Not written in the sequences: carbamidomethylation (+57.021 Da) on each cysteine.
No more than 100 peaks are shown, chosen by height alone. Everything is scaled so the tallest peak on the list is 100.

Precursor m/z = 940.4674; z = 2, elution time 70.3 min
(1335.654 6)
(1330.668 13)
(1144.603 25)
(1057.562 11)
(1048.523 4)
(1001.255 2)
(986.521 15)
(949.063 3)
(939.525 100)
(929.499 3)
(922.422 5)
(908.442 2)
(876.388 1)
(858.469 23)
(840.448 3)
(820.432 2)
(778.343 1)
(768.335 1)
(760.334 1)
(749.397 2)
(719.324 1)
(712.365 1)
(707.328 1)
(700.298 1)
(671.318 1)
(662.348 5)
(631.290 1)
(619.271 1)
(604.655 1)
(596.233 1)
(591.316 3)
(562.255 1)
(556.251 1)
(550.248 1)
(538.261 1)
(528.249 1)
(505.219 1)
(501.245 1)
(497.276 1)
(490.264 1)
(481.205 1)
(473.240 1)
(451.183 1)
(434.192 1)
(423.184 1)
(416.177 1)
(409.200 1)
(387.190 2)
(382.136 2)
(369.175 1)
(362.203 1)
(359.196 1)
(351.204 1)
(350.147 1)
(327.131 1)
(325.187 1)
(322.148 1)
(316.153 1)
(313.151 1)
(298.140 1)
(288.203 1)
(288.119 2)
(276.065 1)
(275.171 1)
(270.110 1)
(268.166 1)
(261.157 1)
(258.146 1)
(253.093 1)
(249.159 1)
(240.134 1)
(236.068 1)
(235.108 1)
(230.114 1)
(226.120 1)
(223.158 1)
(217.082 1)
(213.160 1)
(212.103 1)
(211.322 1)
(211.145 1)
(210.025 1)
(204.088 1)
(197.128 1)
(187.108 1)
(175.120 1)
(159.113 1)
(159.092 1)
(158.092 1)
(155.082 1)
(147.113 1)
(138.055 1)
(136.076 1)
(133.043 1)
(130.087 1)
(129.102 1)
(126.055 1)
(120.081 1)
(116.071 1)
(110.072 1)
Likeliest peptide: VSEAYWSAGAPVATQSQK [confident, 99%]
Modifications: none
Precursor error: +4.8 ppm
Matched intensity: 44%
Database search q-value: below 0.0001
Protein: OST3/OST6 family protein (BN1205_012740, A0A125YXD0)
Precursor neutral mass: 1878.920 Da
Residues whose order the peaks leave open: V1-S2, P11-V12
Peak assignments: 129.10 is y1-H2O, 130.09 is y1-NH3, 136.08 is imm(Y), 147.11 is y1, 159.09 is imm(W), 159.11 is a2, 187.11 is b2, 197.13 is int PV, 212.10 is int TQ-H2O, 217.08 is int SE, 226.12 is int GAP, 230.11 is int TQ, 235.11 is int AY, 258.15 is y2-NH3, 268.17 is int APV, 270.11 is int SEA-H2O, 275.17 is y2, 288.12 is int SEA, 298.14 is b3-H2O, 316.15 is b3, 325.19 is int GAPV, 359.20 is a4, 362.20 is y3, 369.18 is b4-H2O, 387.19 is b4, 451.18 is int SEAY, 473.24 is y4-NH3, 490.26 is y4, 497.28 is int PVATQ, 550.25 is b5, 591.32 is y5, 662.35 is y6, 840.45 is y8-H2O, 858.47 is y8, 876.39 is b8-H2O, 929.50 is y9, 986.52 is y10, 1057.56 is y11, 1144.60 is y12, 1330.67 is y13

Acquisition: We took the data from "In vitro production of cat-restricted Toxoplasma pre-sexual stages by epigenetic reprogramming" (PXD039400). Organisms in this study: Homo sapiens and Toxoplasma gondii RH. Sample details: strain: RH AP2XII-1 mAID / AP2XI-2 mAID; material: infected human foreskin fibroblast cells; genotype: AP2XII-1 and AP2XI-2 conditional double knockdown (auxin-inducible degron); treatment: indole-3-acetic acid (AP2 depletion); time: 48 h; medium: DMEM with 10% fetal bovine serum. Peptides were generated by digestion with trypsin. The instrument used was Q Exactive HF.